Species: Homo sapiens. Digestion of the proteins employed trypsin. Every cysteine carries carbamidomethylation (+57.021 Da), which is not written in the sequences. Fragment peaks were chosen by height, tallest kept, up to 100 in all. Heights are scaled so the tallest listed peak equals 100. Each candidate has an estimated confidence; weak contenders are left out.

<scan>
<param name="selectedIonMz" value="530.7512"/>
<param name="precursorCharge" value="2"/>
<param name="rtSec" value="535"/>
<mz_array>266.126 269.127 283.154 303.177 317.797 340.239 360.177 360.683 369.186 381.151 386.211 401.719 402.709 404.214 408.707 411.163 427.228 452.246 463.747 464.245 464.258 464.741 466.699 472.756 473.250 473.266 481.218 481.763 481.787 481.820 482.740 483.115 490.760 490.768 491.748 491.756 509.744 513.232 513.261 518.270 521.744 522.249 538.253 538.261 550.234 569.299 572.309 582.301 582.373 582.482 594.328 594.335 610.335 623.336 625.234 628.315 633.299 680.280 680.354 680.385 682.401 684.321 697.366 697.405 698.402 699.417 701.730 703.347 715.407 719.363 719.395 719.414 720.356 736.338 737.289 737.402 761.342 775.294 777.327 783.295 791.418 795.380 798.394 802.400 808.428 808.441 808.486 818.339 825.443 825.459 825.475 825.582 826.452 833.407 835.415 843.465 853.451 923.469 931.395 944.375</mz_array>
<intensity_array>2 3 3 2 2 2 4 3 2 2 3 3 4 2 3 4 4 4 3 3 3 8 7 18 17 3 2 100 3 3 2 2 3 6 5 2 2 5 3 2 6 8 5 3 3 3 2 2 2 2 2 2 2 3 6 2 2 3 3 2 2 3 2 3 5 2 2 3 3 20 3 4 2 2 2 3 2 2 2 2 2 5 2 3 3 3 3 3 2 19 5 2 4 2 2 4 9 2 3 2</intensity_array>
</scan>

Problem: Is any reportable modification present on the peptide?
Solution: Yes, list phosphorylation on S6.

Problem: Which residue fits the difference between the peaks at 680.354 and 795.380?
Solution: The gap comes to 115.026. The residue that fits is aspartate (D), residue mass 115.027.

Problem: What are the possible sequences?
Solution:
  HQDRLS(ph)PK, probability 0.99

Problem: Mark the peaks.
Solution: {"y3": 411.163, "y5": 680.354, "y6": 795.380, "b2": 266.126, "b3": 381.151, "b4^2+": 269.127, "y5-98": 582.373, "y6-98": 697.405, "y7-98": 825.459, "b5-17": 633.299, "b6-98": 719.363, "b6-98^2+": 360.177, "b7-98^2+": 408.707, "precursor-98^2+": 481.763, "precursor-18^2+": 521.744}

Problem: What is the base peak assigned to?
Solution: The identity of the m/z 481.763 peak is precursor-98^2+: the whole peptide after loss of phosphoric acid.

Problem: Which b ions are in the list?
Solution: b2, b3 and b4.

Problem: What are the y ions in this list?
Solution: y3, y5 and y6.

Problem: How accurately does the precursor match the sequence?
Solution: With a calculated m/z of 530.7504, the error comes to +1.5 ppm.